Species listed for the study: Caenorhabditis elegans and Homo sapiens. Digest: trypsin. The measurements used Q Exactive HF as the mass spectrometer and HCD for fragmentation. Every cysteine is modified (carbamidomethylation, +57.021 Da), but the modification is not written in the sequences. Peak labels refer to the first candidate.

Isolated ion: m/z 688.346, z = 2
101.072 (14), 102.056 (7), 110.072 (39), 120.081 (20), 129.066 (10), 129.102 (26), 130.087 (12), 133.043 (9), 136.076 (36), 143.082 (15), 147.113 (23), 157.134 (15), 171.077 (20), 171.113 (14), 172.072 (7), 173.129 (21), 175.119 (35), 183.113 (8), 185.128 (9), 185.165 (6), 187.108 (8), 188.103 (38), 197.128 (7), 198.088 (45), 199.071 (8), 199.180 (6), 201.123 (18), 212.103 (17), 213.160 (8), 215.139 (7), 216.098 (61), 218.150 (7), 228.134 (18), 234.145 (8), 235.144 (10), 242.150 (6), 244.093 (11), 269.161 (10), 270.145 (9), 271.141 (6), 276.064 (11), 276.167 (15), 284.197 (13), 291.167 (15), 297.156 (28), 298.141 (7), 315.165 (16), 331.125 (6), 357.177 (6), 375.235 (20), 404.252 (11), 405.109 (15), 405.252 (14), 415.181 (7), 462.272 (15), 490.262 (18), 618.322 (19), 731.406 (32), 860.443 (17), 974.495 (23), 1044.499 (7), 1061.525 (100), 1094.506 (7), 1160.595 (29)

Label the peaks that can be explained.
175.119 [y1]; 276.167 [y2]; 375.235 [y3]; 490.262 [y4]; 618.322 [y5]; 731.406 [y6]; 860.443 [y7]; 974.495 [y8]; 1061.525 [y9]; 1160.595 [y10]; 216.098 [b2]; 315.165 [b3]; 1044.499 [y9-NH3]; 198.088 [b2-H2O]; 199.071 [b2-NH3]; 297.156 [b3-H2O]; 298.141 [b3-NH3]; 188.103 [a2]; 173.129 [internal TV-CO]; 183.113 [internal TV-H2O]; 187.108 [internal VS]; 201.123 [internal TV]; 242.150 [internal LQ]; 244.093 [internal NE]; 331.125 [internal SNE]; 357.177 [internal NEL]; 101.072 [imm Q]; 102.056 [imm E]

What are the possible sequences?
NTVSNELQDVTR
Confidence: 0.99

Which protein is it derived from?
Vesicle-trafficking protein SEC22b (sec-22, Q94241, Caenorhabditis elegans), residues 135 to 146.